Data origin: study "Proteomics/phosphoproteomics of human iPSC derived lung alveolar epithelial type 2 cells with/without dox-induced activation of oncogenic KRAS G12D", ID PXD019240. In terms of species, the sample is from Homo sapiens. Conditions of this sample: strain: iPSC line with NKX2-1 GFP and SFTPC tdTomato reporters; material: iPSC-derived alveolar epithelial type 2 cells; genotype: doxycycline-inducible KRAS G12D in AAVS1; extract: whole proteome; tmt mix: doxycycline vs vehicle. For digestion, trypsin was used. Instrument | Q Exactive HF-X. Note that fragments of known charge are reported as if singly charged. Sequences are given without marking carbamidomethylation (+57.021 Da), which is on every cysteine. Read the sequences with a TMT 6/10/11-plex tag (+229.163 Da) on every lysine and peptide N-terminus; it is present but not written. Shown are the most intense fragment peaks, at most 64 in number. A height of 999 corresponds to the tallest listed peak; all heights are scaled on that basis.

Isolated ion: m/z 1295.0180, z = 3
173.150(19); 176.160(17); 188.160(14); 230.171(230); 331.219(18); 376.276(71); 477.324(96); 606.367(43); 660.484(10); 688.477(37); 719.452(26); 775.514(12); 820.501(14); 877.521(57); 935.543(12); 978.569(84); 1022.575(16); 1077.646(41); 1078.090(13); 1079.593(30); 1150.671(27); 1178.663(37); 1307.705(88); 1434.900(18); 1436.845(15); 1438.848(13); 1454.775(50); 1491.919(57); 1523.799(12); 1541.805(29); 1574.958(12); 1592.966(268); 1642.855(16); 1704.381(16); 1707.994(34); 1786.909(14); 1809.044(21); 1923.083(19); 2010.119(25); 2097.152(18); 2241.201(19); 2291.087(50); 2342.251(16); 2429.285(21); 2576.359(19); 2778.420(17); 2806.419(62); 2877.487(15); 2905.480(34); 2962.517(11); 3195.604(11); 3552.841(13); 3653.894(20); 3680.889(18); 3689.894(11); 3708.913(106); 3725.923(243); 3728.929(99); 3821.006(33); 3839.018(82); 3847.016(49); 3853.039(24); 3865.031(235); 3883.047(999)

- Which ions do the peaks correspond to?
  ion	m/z
y1 +K	376.276
y2 +T	477.324
y3 +E	606.367
y4 +L	719.452
y5 +T	820.501
y6 +G	877.521
y7 +T	978.569
y8 +V	1077.646
y9 +K	1434.900
y10 +G	1491.919
y11 +T	1592.966
y12 +D	1707.994
y13 +T	1809.044
y14 +N	1923.083
y15 +S	2010.119
y16 +S	2097.152
y18 +SG	2241.201
y19 +T	2342.251
y20 +S	2429.285
y21 +F	2576.359
y27	3195.604
y28 +K	3552.841
b1 +T	331.219
b2 +K	688.477
b3 +S	775.514
b4 +C	935.543
b5 +S	1022.575
b6 +G	1079.593
b7 +V	1178.663
b8 +E	1307.705
b9 +F	1454.775
b10 +S	1541.805
b11 +T	1642.855
b13 +SG	1786.909
b18	2291.087
b21 +TGK	2806.419
b22 +V	2905.480
y11-H2O	1574.958
b10-H2O	1523.799
a2	660.484
a7	1150.671
a21	2778.420
a22	2877.487
p	3883.047
tag ion	230.171

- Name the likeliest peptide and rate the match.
  TKSCSGVEFSTSGSSNTDTGKVTGTLETK
Confidence in the match: 0.99